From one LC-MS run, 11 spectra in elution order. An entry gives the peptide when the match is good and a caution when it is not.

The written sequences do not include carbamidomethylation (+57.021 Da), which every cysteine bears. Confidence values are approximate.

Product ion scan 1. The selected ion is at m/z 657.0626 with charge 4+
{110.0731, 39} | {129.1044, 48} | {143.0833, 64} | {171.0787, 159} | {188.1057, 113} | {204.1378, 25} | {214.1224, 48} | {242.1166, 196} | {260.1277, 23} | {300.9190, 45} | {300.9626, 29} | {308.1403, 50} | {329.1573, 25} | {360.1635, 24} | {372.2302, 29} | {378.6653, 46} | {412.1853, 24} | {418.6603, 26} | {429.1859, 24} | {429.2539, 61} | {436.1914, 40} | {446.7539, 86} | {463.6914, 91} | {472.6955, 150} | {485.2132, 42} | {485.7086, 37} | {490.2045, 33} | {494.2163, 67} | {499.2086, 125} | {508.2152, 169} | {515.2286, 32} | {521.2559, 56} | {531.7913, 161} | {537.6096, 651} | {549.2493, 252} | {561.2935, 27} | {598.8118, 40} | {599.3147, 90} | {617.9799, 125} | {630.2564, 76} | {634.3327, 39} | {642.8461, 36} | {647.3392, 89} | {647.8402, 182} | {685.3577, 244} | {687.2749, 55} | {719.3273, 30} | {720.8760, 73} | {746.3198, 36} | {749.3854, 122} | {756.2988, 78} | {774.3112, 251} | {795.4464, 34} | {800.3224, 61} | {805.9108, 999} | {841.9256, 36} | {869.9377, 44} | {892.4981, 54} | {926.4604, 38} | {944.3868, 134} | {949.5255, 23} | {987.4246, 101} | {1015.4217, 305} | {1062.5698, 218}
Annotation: nothing assigned
Ranking: unidentified

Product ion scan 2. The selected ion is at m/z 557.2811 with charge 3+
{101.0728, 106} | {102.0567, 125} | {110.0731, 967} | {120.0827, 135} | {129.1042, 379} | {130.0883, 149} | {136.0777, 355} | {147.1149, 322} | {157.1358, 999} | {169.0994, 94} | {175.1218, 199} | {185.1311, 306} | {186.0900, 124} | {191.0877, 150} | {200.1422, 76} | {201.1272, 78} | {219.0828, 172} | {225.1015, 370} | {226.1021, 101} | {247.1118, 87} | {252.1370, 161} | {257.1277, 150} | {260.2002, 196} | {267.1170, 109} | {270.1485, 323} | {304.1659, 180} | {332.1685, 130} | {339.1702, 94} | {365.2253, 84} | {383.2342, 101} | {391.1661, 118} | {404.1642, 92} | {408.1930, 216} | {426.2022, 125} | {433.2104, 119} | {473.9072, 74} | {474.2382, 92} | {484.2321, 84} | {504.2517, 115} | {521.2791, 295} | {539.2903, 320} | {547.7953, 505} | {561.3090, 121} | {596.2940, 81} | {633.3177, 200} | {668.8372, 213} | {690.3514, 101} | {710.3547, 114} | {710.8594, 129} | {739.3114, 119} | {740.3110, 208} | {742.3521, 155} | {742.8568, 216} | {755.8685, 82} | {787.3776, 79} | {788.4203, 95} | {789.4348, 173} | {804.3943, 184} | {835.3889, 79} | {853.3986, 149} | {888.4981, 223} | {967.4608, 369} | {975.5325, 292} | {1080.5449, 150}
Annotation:
  175.12 y1 +R
  304.17 y2 +E
  433.21 y3 +E
  561.31 y4 +K
  690.35 y5 +E
  804.39 y6 +N
  967.46 y7 +Y
  484.23 y7++
  1080.54 y8 +I
  633.32 y10++ +GQ
  668.84 y11++ +A
  742.35 y12++ +M[Oxidation]
  185.13 b2 +AI
  332.17 b3 +M[Oxidation]
  596.29 y9-NH3++
  710.35 y12-CH4SO++
  157.14 a2
  257.13 int(AGQ)
  404.16 int(M[Oxidation]AGQ)
  101.07 imm(Q)
  102.06 imm(E)
  136.08 imm(Y)
  710.86 y12-CH4SO++ M+1
  742.86 y12++ M+1
Ranking:
  AIM[Oxidation]AGQIYNEKEER via the M+2 peak - confident
Elemental formula: C70H114N20O25S
Stretches of unproven order: A1-I2, G5-Q6

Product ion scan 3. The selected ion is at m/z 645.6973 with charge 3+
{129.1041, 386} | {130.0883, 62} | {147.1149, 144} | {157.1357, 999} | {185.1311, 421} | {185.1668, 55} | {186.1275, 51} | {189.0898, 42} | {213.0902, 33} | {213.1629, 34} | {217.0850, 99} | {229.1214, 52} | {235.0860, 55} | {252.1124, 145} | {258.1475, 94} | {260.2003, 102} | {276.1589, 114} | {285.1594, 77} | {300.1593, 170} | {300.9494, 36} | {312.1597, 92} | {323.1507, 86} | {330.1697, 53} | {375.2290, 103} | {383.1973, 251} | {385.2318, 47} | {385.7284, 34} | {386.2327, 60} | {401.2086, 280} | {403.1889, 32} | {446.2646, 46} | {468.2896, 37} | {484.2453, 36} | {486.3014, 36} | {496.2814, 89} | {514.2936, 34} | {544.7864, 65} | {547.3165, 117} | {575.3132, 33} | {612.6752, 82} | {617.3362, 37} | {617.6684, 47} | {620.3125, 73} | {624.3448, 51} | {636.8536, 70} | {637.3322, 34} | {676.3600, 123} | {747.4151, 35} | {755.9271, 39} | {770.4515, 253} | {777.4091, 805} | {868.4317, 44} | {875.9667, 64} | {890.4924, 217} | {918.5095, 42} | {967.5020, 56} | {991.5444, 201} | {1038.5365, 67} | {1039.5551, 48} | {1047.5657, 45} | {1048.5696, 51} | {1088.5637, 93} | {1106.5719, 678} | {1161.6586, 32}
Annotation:
  147.11 y1 +K
  276.16 y2 +E
  375.23 y3 +V
  770.45 y7
  385.73 y7++
  755.93 y14++
  918.51 y17++ +LT[Dehydrated]E
  612.68 y17+++
  213.16 b2 +VL
  624.34 b6
  129.10 y1-H2O
  130.09 y1-NH3
  258.15 y2-H2O
  747.42 y14-NH3++
  185.17 a2
Ranking:
  VLT[Dehydrated]EQALNEGKPANIVEK - doubtful
  VLTE[Dehydrated]QALNEGKPANIVEK - doubtful

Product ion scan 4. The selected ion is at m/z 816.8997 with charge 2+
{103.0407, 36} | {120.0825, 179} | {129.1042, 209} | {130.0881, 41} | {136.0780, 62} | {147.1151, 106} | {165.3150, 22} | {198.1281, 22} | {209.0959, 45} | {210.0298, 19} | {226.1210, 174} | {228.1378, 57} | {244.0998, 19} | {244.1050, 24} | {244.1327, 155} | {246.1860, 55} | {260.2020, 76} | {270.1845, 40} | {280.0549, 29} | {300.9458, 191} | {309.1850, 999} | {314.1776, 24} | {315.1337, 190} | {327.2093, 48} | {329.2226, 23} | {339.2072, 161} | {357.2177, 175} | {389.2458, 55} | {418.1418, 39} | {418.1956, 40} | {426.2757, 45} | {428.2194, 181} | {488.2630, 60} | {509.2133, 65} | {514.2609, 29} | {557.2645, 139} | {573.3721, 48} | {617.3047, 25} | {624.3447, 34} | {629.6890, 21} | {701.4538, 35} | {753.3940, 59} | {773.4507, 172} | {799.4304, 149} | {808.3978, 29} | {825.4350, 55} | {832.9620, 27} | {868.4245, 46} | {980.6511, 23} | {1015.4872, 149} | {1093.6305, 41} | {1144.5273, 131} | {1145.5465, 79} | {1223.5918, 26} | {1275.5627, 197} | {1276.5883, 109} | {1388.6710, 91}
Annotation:
  147.12 y1 +K
  246.19 y2 +V
  624.34 y5 +NTY
  753.39 y6 +E
  868.42 y7 +D
  1015.49 y8 +F
  1144.53 y9 +E
  1275.56 y10 +M
  1388.67 y11 +L
  244.13 b2 +DK
  357.22 b3 +L
  488.26 b4 +M
  617.30 b5 +E
  129.10 y1-H2O
  130.09 y1-NH3
  226.12 b2-H2O
  339.21 b3-H2O
  329.22 a3
  120.08 imm(F)
  136.08 imm(Y)
Ranking:
  DKLMEFDENTYVK via the M+1 peak - confident
Elemental formula: C72H110N16O25S
Stretches of unproven order: D1-K2, N9-Y11

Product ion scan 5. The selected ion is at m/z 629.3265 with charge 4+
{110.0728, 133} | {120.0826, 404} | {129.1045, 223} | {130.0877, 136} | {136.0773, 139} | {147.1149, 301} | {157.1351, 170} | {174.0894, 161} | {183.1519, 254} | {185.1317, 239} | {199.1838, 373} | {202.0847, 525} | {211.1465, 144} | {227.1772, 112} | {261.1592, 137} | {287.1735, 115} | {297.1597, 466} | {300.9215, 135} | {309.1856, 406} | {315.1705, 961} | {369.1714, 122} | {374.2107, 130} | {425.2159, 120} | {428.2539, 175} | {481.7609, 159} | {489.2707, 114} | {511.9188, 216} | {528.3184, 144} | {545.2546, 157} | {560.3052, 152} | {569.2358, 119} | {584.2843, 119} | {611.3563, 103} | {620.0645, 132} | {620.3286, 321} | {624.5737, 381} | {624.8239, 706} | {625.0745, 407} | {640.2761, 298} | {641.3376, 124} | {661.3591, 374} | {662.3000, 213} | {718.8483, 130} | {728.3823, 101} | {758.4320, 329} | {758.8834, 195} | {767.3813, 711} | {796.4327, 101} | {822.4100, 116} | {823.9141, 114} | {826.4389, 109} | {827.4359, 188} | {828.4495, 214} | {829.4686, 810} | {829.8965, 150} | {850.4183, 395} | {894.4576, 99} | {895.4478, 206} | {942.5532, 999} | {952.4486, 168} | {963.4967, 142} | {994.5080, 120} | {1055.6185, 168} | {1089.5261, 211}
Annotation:
  147.11 y1 +K
  952.45 y8
  545.25 y9++ +H
  662.30 y11++ +YA
  718.85 y12++ +I
  767.38 y13++ +P
  511.92 y13+++
  823.91 y14++ +L
  129.10 y1-H2O
  130.09 y1-NH3
  569.24 b5-NH3
  640.28 b6-NH3
  369.17 b7-NH3++
  850.42 b8-NH3
  425.22 b8-H2O++
  963.50 b9-NH3
  481.76 b9-H2O++
  624.57 precursor-H2O++++
  624.82 precursor-NH3++++
  374.21 int(PIY)
  110.07 imm(H)
  120.08 imm(F)
  136.08 imm(Y)
  625.07 precursor-NH3++++ M+1
Ranking:
  QGEDRAPILPIYAHTENEQGFK via the M+1 peak - fairly confident
Elemental formula: C111H169N31O36
Stretches of unproven order: Q1-I8, Y12-A13, T15-F21

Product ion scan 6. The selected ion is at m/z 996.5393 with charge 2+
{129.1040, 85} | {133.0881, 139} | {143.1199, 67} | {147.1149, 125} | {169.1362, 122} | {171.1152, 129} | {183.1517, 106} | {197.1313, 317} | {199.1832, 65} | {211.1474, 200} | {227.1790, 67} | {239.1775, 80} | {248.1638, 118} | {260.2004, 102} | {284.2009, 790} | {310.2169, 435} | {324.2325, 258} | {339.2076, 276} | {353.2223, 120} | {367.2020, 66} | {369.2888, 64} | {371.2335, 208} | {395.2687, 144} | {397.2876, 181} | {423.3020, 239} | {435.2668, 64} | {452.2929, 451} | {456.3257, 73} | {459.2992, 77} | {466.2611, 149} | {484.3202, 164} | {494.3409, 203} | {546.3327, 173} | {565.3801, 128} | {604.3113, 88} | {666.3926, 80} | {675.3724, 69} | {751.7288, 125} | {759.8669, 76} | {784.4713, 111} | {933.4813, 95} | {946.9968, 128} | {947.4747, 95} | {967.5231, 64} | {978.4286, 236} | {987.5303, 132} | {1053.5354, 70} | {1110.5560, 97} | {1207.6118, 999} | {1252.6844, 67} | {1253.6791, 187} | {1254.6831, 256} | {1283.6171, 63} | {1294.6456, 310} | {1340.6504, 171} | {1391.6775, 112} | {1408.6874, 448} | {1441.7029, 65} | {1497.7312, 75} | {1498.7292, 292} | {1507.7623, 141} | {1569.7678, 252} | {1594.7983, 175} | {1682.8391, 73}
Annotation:
  147.11 y1 +K
  260.20 y2 +I
  459.30 y4 +AQ
  546.33 y5 +S
  675.37 y6 +E
  1053.54 y10
  1110.56 y11 +G
  1207.61 y12 +P
  604.31 y12++
  1294.65 y13 +S
  1408.69 y14 +N
  1507.76 y15 +V
  1594.80 y16 +S
  967.52 y19++ +IIL
  171.12 b2 +GI
  284.20 b3 +I
  397.29 b4 +L
  484.32 b5 +S
  784.47 b8 +VNS
  129.10 y1-H2O
  371.23 y3-NH3
  565.38 b6-H2O
  143.12 a2
  369.29 a4
  456.33 a5
  987.53 precursor-NH3++
  199.18 int(II-CO)
  227.18 int(II)
Ranking:
  GIILSVNSPGGGTYESAQIK via the M+1 peak - confident
Elemental formula: C87H143N23O30
Stretches of unproven order: G11-Y14, A17-Q18

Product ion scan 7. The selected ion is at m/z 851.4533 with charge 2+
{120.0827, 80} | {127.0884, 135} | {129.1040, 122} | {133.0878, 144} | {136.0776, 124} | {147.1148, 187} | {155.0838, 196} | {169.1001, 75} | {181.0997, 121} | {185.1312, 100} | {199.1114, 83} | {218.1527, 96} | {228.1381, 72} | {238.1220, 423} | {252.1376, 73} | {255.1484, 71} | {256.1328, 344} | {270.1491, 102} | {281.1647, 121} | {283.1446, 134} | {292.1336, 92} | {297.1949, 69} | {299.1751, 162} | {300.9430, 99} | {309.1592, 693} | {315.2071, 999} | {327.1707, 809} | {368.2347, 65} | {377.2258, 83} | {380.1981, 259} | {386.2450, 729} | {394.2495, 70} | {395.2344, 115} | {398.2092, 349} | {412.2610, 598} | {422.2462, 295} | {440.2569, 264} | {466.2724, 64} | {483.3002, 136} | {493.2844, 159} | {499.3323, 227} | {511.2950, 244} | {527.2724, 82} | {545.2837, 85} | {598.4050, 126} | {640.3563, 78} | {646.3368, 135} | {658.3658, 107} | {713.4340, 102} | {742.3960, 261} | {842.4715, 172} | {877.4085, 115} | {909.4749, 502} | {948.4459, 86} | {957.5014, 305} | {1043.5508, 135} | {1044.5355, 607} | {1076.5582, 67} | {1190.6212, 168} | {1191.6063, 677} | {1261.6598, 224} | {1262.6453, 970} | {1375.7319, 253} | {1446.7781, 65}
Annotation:
  147.11 y1 +K
  218.15 y2 +A
  315.21 y3 +P
  386.25 y4 +A
  499.33 y5 +I
  598.41 y6 +V
  713.43 y7 +D
  842.47 y8 +E
  957.50 y9 +N[Deamidated]
  1044.54 y10 +S
  1191.61 y11 +F
  1262.65 y12 +A
  1375.73 y13 +I
  1446.78 y14 +A
  155.08 b2 +GP
  256.13 b3 +T
  327.17 b4 +A
  440.26 b5 +I
  511.30 b6 +A
  658.37 b7 +F
  129.10 y1-H2O
  297.19 y3-H2O
  368.23 y4-H2O
  238.12 b3-H2O
  309.16 b4-H2O
  422.25 b5-H2O
  493.28 b6-H2O
  640.36 b7-H2O
  127.09 a2
  228.14 a3
  299.18 a4
  412.26 a5
  483.30 a6
  169.10 int(AP)
  181.10 int(PT-H2O)
  185.13 int(AI)
  199.11 int(PT)
  252.14 int(PTA-H2O)
  270.15 int(PTA)
  120.08 imm(F)
Ranking:
  GPTAIAFSN[Deamidated]EDVIAPAK - confident
Elemental formula: C76H120N18O26
Precursor error: +17.6 ppm
Stretches of unproven order: G1-P2

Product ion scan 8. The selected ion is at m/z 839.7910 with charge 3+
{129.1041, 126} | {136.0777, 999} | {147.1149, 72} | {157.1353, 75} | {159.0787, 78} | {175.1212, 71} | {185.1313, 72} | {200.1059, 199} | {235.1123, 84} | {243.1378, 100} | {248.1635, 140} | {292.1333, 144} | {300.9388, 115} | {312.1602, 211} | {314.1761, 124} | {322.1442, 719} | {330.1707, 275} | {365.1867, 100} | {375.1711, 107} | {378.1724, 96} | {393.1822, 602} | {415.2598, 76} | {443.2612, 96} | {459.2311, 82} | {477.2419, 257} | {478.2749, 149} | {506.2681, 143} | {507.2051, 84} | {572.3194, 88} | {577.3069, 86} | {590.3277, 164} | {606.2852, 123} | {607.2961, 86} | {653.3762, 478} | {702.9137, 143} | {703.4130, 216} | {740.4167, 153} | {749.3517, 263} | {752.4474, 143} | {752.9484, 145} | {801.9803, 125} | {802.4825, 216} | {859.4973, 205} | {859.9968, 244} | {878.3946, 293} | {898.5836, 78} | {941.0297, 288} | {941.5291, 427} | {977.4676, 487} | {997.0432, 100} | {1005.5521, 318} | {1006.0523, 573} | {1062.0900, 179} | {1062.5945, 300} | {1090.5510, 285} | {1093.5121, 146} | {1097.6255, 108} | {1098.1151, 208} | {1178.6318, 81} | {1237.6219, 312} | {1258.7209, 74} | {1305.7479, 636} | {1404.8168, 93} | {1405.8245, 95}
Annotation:
  147.11 y1 +K
  248.16 y2 +T
  1305.75 y11
  653.38 y11++
  1404.82 y12 +V
  702.91 y12++
  752.45 y13++ +V
  801.98 y14++ +V
  859.50 y15++ +D
  941.03 y16++ +Y
  1005.55 y17++ +E
  1062.09 y18++ +I
  159.08 b2 +TG
  322.14 b3 +Y
  393.18 b4 +A
  506.27 b5 +I
  129.10 y1-H2O
  997.04 y17-NH3++
  375.17 b4-H2O
  365.19 a4
  478.27 a5
  157.14 int(AI-CO)
  185.13 int(AI)
  235.11 int(YA)
  243.14 int(IE)
  292.13 int(GYA)
  312.16 int(SLE-H2O)
  314.18 int(AIE)
  330.17 int(SLE)
  378.17 int(YDV)
  477.24 int(YAIE)
  136.08 imm(Y)
  703.41 y12++ M+1
  752.95 y13++ M+1
  802.48 y14++ M+1
  860.00 y15++ M+1
  941.53 y16++ M+1
  1006.05 y17++ M+1
  1062.59 y18++ M+1
  1405.82 y12 M+1
Ranking:
  TGYAIEYDVVVPHQLRPSLETK via the M+2 peak - confident
Elemental formula: C114H179N29O35
Stretches of unproven order: T1-G2, P12-E20

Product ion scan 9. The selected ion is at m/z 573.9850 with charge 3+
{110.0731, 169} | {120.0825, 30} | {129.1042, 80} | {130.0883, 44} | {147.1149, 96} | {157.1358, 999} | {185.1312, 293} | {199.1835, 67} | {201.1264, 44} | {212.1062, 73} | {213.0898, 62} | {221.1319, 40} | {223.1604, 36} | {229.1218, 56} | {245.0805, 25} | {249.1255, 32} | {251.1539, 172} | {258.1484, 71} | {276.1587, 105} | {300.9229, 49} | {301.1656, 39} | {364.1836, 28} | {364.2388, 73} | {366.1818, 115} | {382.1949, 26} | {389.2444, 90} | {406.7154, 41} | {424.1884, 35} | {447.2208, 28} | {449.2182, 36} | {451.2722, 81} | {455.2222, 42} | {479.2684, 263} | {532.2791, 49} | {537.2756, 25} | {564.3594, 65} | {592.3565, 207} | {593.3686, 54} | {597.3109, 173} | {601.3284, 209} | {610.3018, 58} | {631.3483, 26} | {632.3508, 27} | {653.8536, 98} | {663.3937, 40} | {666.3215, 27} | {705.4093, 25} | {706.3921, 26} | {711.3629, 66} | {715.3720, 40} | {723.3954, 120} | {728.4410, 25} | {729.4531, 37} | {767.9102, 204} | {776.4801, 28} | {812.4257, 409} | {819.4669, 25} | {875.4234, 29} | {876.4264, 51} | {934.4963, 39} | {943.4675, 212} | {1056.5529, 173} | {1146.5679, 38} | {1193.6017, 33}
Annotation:
  147.11 y1 +K
  276.16 y2 +E
  389.24 y3 +I
  601.33 y5 +PD
  301.17 y5++
  715.37 y6 +N
  812.43 y7 +P
  406.72 y7++
  943.47 y8 +M
  1056.55 y9 +L
  597.31 y10++ +H
  653.85 y11++ +I
  711.36 y12++ +D
  767.91 y13++ +I
  185.13 b2 +AL
  663.39 b6
  776.48 b7 +L
  129.10 y1-H2O
  130.09 y1-NH3
  258.15 y2-H2O
  157.14 a2
  201.13 int(ID-CO)
  212.11 int(PN)
  213.09 int(PD)
  223.16 int(IH-CO)
  229.12 int(ID)
  251.15 int(IH)
  364.24 int(IHL)
  366.18 int(DIH)
  382.19 int(HLM)
  424.19 int(PNPD)
  455.22 int(PDIE)
  479.27 int(IDIH)
  537.28 int(PNPDI)
  666.32 int(PNPDIE)
  110.07 imm(H)
Ranking:
  ALIDIHLMPNPDIEK via the M+1 peak - confident
Elemental formula: C77H127N19O23S
Stretches of unproven order: A1-L2, P11-D12

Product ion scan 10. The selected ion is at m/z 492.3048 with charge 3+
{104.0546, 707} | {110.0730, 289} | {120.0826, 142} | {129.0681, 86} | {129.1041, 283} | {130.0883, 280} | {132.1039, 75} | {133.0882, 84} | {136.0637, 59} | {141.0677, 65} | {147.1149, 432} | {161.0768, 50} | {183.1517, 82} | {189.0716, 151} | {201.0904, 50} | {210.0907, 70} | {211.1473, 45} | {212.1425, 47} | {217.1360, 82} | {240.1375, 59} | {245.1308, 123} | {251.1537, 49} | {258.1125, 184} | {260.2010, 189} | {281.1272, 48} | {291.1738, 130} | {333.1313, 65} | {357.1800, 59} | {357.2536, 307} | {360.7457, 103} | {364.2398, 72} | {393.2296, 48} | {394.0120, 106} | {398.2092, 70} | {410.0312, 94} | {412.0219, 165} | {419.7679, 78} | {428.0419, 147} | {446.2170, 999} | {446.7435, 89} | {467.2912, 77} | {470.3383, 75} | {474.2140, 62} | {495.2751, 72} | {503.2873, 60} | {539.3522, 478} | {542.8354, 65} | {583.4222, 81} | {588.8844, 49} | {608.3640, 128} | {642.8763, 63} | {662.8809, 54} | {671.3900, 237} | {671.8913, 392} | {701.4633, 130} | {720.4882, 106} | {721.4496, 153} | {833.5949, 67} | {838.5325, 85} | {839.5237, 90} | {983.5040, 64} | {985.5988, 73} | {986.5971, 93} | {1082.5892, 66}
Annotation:
  147.11 y1 +K
  260.20 y2 +I
  357.25 y3 +P
  470.34 y4 +I
  583.42 y5 +L
  720.49 y6 +H
  360.75 y6++
  539.35 y9++ +PFL
  588.88 y10++ +V
  141.07 b2 +GT[Dehydrated]
  398.21 b5 +SAV
  446.74 b9++
  503.29 b10++ +L
  608.36 b12++ +IP
  129.10 y1-H2O
  130.09 y1-NH3
  210.09 b3-H2O
  281.13 b4-H2O
  364.24 int(LHL)
  495.28 int(PFLH)
  721.45 int(PFLHLI)
  110.07 imm(H)
  120.08 imm(F)
Ranking:
  GT[Dehydrated]SAVPFLHLIPIK - tentative
  GTS[Dehydrated]AVPFLHLIPIK - doubtful

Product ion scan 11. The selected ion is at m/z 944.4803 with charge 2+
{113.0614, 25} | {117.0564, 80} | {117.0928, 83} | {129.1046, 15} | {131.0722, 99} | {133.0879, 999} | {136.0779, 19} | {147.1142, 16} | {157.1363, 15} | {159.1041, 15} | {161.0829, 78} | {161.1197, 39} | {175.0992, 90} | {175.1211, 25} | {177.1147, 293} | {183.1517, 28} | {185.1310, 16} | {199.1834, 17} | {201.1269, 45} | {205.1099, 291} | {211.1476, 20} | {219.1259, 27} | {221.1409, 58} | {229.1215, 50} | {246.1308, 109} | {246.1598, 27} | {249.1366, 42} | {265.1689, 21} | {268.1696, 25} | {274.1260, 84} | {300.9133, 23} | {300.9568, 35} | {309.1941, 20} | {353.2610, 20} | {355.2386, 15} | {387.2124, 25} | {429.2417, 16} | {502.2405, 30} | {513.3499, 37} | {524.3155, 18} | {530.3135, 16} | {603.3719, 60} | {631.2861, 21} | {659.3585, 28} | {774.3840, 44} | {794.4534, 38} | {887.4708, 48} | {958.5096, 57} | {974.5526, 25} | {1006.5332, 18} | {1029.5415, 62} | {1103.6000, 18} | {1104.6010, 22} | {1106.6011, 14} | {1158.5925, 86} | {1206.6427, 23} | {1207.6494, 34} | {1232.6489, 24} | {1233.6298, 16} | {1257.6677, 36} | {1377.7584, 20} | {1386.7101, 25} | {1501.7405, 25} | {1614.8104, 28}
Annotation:
  175.12 y1 +R
  246.16 y2 +A
  530.31 y5 +ANV
  659.36 y6 +E
  774.38 y7 +D
  887.47 y8 +L
  958.51 y9 +A
  1029.54 y10 +A
  1158.59 y11 +E
  1257.67 y12 +V
  1386.71 y13 +E
  1501.74 y14 +D
  1614.81 y15 +L
  274.13 b2 +CI
  387.21 b3 +L
  502.24 b4 +D
  631.29 b5 +E
  246.13 a2
Ranking:
  CILDEVEAALDEANVAR - fairly confident
Elemental formula: C78H130N22O30S
Precursor error: +22.1 ppm
Stretches of unproven order: C1-I2, A13-V15

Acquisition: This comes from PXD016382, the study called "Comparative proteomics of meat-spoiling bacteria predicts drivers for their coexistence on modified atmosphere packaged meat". Sample details: material: bacterial cells; medium: meat simulation medium; time: exponential growth phase. Digestion enzyme: trypsin. The fragmentation method was HCD, and the measurements were made on Q Exactive HF-X.